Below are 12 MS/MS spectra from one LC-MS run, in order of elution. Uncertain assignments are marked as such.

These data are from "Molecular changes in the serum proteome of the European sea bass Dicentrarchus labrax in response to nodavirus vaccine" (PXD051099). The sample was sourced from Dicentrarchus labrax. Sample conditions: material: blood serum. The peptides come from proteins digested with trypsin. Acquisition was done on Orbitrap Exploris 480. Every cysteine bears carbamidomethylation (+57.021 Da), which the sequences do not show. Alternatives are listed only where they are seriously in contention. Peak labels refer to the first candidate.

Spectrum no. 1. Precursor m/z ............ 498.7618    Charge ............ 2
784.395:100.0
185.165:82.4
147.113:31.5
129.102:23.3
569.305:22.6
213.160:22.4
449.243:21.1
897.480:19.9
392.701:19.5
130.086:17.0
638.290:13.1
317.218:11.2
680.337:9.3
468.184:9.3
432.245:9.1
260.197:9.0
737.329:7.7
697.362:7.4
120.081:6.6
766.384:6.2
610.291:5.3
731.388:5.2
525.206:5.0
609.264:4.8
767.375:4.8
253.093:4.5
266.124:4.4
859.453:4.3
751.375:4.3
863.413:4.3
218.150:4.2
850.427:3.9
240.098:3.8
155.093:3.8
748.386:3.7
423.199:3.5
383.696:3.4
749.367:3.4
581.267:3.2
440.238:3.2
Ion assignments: 129.102 -> y(1)-H2O | 130.086 -> y(1)-NH3 | 147.113 -> y(1) | 260.197 -> y(2) | 266.124 -> b(2) | 581.267 -> a(5) | 609.264 -> b(5) | 731.388 -> y(6) | 859.453 -> y(7)
Peptide: HQDVEQLK
Chance of being right: 90%
Next best: none found

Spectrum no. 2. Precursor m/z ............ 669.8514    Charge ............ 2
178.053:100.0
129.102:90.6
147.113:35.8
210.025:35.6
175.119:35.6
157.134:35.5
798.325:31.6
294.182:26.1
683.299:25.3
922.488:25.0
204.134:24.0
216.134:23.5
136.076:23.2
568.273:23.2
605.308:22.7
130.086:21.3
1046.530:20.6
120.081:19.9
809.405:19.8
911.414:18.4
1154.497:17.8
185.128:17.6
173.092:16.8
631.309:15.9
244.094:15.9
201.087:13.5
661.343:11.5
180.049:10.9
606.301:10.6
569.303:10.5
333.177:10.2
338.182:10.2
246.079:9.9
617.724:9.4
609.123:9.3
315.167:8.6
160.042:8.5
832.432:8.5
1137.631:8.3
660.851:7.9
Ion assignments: 120.081 -> F immonium | 129.102 -> y(1)-H2O | 130.086 -> y(1)-NH3 | 147.113 -> y(1) | 173.092 -> a(2) | 201.087 -> b(2) | 204.134 -> y(2) | 315.167 -> y(3)-H2O | 333.177 -> y(3) | 809.405 -> y(7) | 922.488 -> y(8)
Peptide: AESKIDFTLEGK at M+1
Chance of being right: 99%
Next best: none found

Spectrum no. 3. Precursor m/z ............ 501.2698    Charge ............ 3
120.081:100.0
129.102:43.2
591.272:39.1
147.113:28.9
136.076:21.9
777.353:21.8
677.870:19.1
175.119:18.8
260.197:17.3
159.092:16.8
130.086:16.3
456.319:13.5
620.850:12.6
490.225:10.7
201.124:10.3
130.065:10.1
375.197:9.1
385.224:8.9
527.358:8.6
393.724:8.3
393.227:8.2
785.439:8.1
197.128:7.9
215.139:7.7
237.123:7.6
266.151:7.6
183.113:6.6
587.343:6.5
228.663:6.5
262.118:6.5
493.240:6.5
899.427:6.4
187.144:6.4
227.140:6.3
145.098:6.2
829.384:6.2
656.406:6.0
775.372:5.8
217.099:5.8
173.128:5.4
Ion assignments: 120.081 -> F immonium | 129.102 -> y(1)-H2O | 130.086 -> y(1)-NH3 | 147.113 -> y(1) | 197.128 -> internal-PV | 228.663 -> y(4)^2 | 260.197 -> y(2) | 262.118 -> b(2) | 456.319 -> y(4) | 527.358 -> y(5) | 620.850 -> y(11)^2 | 656.406 -> y(6) | 677.870 -> y(12)^2 | 775.372 -> b(6) | 829.384 -> b(7)-NH3
Peptide: FNIRN[Deamidated]EAEAPVIK
Chance of being right: 95%
Next best: none found

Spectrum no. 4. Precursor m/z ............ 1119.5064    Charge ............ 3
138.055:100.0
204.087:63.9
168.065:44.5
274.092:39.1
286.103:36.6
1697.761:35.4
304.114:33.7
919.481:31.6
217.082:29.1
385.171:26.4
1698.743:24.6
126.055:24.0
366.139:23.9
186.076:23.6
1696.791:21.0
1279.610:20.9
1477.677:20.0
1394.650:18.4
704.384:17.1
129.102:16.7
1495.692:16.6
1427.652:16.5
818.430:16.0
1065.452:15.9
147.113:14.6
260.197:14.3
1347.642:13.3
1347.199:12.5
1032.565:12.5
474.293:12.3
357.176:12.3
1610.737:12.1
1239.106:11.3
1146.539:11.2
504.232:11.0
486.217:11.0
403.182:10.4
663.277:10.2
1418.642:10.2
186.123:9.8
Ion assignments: 129.102 -> y(1)-H2O | 147.113 -> y(1) | 186.123 -> internal-GK | 217.082 -> b(2) | 260.197 -> y(2) | 286.103 -> b(3)-H2O | 304.114 -> b(3) | 385.171 -> b(4)-H2O | 403.182 -> b(4) | 474.293 -> y(4) | 486.217 -> b(5)-H2O | 504.232 -> b(5) | 704.384 -> y(6) | 818.430 -> y(7) | 919.481 -> y(8) | 1032.565 -> y(9) | 1065.452 -> b(10) | 1146.539 -> y(20)^2 | 1239.106 -> y(22)^2 | 1279.610 -> y(11) | 1394.650 -> y(12) | 1418.642 -> b(13) | 1477.677 -> y(26)^2 | 1495.692 -> y(13) | 1610.737 -> y(14) | 1697.761 -> y(15)
Peptide: TDSVTCSEGKPQQQISN[Deamidated]TDCSLTNTEDVLK
Chance of being right: 95%
Next best: none found

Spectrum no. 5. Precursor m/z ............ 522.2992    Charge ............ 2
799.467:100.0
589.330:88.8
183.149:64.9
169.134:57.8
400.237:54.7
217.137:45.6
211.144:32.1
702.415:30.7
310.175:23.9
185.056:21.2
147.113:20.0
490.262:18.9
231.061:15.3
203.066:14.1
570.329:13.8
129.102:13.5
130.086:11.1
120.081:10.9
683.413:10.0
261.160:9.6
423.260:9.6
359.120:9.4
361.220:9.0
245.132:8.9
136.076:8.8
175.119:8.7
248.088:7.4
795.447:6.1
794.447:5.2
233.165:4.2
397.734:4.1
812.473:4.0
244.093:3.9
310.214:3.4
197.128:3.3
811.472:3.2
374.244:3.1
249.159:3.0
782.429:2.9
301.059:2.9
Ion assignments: 175.119 -> y(1) | 183.149 -> internal-PI-CO | 211.144 -> internal-PI | 217.137 -> a(2) | 245.132 -> b(2) | 310.214 -> internal-PIV | 361.220 -> y(3) | 400.237 -> y(7)^2 | 490.262 -> y(4) | 589.330 -> y(5) | 702.415 -> y(6) | 799.467 -> y(7)
Peptide: LMPIVESVR
Chance of being right: 99%
Next best: none found

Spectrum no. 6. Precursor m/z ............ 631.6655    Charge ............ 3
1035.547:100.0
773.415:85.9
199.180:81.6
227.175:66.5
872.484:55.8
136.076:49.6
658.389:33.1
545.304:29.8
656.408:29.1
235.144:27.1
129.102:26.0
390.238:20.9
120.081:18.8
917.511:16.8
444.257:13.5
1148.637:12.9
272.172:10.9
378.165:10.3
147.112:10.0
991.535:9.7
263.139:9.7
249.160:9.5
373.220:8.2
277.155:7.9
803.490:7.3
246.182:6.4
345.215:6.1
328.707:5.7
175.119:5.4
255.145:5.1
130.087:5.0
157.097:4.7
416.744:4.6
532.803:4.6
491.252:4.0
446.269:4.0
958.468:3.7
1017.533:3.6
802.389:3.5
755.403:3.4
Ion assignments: 120.081 -> F immonium | 175.119 -> y(1) | 328.707 -> y(6)^2 | 446.269 -> y(4) | 656.408 -> y(6) | 773.415 -> y(15)^2 | 802.389 -> b(8) | 803.490 -> y(7) | 958.468 -> b(10) | 991.535 -> y(9)
Peptide: AKM[Oxidation]EGTPAVGMFPLTLGR at M+1
Chance of being right: 70%
Next best: none found

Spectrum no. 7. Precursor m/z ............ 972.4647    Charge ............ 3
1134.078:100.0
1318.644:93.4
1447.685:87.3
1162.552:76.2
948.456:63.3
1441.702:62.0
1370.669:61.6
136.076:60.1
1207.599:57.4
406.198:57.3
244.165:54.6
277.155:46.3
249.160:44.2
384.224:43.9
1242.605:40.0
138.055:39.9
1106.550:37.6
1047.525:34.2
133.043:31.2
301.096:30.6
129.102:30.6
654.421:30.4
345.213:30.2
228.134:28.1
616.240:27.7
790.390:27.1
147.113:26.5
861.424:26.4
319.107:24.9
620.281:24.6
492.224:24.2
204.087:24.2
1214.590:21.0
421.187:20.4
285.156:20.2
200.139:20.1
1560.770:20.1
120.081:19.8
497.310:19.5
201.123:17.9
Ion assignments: 129.102 -> y(1)-H2O | 133.043 -> C(cam) immonium | 147.113 -> y(1) | 200.139 -> y(2)-H2O | 201.123 -> y(2)-NH3 | 301.096 -> b(3)-H2O | 319.107 -> b(3) | 1134.078 -> y(21)^2 | 1242.605 -> y(23)^2 | 1370.669 -> y(25)-NH3^2
Peptide: ASCLGCPVEIDDN[Ammonia-loss]SEDLRSPLSVSIAK
Chance of being right: 30%
Next best: none found

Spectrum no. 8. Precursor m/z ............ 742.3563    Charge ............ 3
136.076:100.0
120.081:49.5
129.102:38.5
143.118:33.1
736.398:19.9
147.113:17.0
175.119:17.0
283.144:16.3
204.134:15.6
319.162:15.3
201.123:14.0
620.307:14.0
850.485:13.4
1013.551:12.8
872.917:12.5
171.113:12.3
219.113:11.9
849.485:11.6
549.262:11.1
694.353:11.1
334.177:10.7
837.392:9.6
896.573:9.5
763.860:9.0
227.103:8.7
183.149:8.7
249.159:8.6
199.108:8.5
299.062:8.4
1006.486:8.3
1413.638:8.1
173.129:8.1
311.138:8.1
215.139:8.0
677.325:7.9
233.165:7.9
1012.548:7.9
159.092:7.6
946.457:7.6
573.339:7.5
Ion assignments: 120.081 -> F immonium | 129.102 -> y(1)-H2O | 136.076 -> Y immonium | 143.118 -> a(2) | 147.113 -> y(1) | 171.113 -> b(2) | 204.134 -> y(2) | 219.113 -> internal-FA | 283.144 -> internal-YF-CO | 311.138 -> internal-YF | 319.162 -> y(3) | 334.177 -> b(3) | 694.353 -> y(6)-NH3 | 763.860 -> y(13)^2 | 837.392 -> y(14)^2 | 872.917 -> y(15)^2 | 946.457 -> y(16)^2 | 1006.486 -> y(9) | 1413.638 -> y(12)
Peptide: GIYFAFLEDYGTHYTKN[Deamidated]GK
Chance of being right: 99%
Next best: none found

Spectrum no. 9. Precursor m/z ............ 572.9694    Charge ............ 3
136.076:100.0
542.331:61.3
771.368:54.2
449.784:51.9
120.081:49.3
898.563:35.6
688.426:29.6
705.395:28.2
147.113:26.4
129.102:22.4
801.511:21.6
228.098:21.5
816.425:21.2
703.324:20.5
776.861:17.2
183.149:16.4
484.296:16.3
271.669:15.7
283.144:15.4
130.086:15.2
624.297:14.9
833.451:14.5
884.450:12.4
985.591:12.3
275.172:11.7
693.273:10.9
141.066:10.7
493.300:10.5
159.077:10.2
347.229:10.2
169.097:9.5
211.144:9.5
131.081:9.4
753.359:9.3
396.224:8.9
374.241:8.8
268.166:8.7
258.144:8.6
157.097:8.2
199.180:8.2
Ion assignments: 120.081 -> F immonium | 129.102 -> y(1)-H2O | 130.086 -> y(1)-NH3 | 131.081 -> internal-GT-CO | 136.076 -> Y immonium | 141.066 -> internal-GT-H2O | 147.113 -> y(1) | 159.077 -> internal-GT | 169.097 -> internal-PA | 183.149 -> internal-PL-CO | 211.144 -> internal-PL | 258.144 -> y(2)-NH3 | 268.166 -> internal-PAV | 271.669 -> y(5)^2 | 275.172 -> y(2) | 374.241 -> y(3) | 396.224 -> internal-PAVQ | 542.331 -> y(5) | 624.297 -> b(7) | 705.395 -> y(6) | 753.359 -> b(8)-H2O | 771.368 -> b(8) | 816.425 -> y(7)-NH3 | 833.451 -> y(7) | 884.450 -> b(9)
Peptide: GGTPLT[Dehydrated]DFIQYPAVQK
Chance of being right: 35%
Next best: GGT[Dehydrated]PLTDFIQYPAVQK 30%; GGTPLTD[Dehydrated]FIQYPAVQK 20%

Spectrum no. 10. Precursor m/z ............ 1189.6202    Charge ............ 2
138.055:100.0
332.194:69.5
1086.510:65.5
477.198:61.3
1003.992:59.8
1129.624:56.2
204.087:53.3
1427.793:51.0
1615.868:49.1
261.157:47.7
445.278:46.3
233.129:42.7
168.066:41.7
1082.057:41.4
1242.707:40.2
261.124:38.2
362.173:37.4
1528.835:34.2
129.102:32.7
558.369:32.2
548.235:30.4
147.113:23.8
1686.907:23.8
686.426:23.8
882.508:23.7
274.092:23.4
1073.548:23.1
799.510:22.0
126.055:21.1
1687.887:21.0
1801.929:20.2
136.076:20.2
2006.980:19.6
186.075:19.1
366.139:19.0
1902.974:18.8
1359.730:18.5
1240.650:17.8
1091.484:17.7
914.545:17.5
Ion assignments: 129.102 -> y(1)-H2O | 136.076 -> Y immonium | 147.113 -> y(1) | 233.129 -> internal-PY-CO | 261.124 -> internal-PY | 261.157 -> y(2) | 332.194 -> y(3) | 362.173 -> internal-TPY | 445.278 -> y(4) | 477.198 -> internal-PYTD | 548.235 -> internal-PYTDA | 558.369 -> y(5) | 686.426 -> y(6) | 799.510 -> y(7) | 914.545 -> y(8) | 1073.548 -> y(20)-NH3^2 | 1082.057 -> y(20)^2 | 1129.624 -> y(10) | 1242.707 -> y(11) | 1427.793 -> y(13) | 1528.835 -> y(14) | 1615.868 -> y(15) | 1686.907 -> y(16) | 1801.929 -> y(17) | 1902.974 -> y(18)
Peptide: LTPYTDASTGQLSQDLQLLANK at M+1
Chance of being right: 99%
Next best: none found

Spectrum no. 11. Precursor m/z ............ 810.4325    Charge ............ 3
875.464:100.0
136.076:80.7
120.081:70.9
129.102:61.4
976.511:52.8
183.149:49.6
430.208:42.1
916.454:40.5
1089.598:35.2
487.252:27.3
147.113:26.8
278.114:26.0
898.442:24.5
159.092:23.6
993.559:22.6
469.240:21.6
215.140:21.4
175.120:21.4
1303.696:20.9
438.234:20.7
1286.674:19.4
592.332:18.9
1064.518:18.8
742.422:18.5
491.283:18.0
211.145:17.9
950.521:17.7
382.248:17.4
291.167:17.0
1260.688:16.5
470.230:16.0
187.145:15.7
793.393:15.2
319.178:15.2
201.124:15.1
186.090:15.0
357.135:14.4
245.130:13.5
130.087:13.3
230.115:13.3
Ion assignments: 120.081 -> F immonium | 129.102 -> y(1)-H2O | 130.087 -> y(1)-NH3 | 147.113 -> y(1) | 159.092 -> W immonium | 183.149 -> internal-LP-CO | 187.145 -> internal-LT-CO | 201.124 -> internal-SL | 211.145 -> internal-LP | 215.140 -> internal-LT | 230.115 -> b(2) | 245.130 -> internal-PF | 291.167 -> y(3) | 438.234 -> y(8)^2 | 469.240 -> b(5)-H2O | 470.230 -> b(5)-NH3 | 487.252 -> b(5) | 491.283 -> y(5) | 592.332 -> y(6) | 875.464 -> y(8) | 976.511 -> y(9) | 1089.598 -> y(10)
Peptide: QTSGLPFGQ[Deamidated]PIGRLTPWTSLSGK
Chance of being right: 50%
Next best: QTSGLPFGQPIGRLTPWTSLSGK at M+1 40%

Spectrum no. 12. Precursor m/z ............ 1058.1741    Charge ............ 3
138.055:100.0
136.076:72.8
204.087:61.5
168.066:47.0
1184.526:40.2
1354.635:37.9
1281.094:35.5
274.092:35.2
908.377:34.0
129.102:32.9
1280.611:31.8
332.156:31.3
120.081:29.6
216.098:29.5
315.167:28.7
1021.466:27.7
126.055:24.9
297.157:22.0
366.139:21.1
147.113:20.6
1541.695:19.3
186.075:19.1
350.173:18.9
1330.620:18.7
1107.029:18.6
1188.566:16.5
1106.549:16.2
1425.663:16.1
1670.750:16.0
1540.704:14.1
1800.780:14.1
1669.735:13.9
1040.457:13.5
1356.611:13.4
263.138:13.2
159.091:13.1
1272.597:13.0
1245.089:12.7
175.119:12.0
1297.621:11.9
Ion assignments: 129.102 -> y(1)-H2O | 136.076 -> Y immonium | 147.113 -> y(1) | 350.173 -> b(3) | 1106.549 -> y(22)^2 | 1245.089 -> y(24)^2 | 1280.611 -> y(25)^2
Peptide: YSVYVANYASGNVGPHALLEMDETASDVAK at M+1
Chance of being right: 55%
Next best: none found